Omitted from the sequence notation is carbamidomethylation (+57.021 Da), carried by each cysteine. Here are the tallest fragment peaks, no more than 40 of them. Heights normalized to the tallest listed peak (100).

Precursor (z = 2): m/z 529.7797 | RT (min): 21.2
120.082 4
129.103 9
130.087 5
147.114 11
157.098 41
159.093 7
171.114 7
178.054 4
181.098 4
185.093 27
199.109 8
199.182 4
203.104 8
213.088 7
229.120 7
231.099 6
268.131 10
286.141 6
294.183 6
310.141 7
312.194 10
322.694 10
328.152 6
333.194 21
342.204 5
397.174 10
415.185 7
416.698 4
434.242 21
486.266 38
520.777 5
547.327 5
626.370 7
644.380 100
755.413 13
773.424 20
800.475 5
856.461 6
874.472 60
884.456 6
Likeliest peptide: SPTEPLTWK (high)
Mass error: +0.4 ppm
Matched intensity: 93%
Bond coverage: 8 of 8
Cleavage: one end was not made by the enzyme
Order not shown by the fragments: none
Marked peaks:
129.103,y1-H2O
130.087,y1-NH3
147.114,y1
157.098,a2
159.093,imm W
171.114,internal PT-CO
181.098,internal PT-H2O
185.093,b2
199.109,internal PT
203.104,internal TE-CO
213.088,internal TE-H2O
231.099,internal TE
268.131,b3-H2O
286.141,b3
294.183,internal PLT-H2O
310.141,internal PTE-H2O
312.194,internal PLT
322.694,y5^2
328.152,internal PTE
333.194,y2
397.174,b4-H2O
415.185,b4
434.242,y3
486.266,y8^2
520.777,prec-H2O^2
547.327,y4
626.370,y5-H2O
644.380,y5
755.413,y6-H2O
773.424,y6
856.461,y7-H2O
874.472,y7

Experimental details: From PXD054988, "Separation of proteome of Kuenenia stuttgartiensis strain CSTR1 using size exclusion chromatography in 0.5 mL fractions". The specimen is from Candidatus Kuenenia stuttgartensis. Cleavage enzyme: trypsin. The mass spectrometer used was Orbitrap Fusion, with HCD as the fragmentation method.